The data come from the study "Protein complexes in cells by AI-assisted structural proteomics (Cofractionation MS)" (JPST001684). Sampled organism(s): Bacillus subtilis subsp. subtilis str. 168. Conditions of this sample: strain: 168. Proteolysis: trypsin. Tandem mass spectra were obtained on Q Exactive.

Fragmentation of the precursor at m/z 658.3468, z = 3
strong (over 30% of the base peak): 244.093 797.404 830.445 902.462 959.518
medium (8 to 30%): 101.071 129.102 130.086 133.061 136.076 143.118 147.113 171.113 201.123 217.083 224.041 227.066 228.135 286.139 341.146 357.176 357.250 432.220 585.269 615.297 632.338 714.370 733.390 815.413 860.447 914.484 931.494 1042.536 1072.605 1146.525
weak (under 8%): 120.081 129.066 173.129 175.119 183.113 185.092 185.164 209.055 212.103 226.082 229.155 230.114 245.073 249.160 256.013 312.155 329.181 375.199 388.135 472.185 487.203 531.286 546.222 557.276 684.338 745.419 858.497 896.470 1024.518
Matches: none found
Observed mass: 1972.019 Da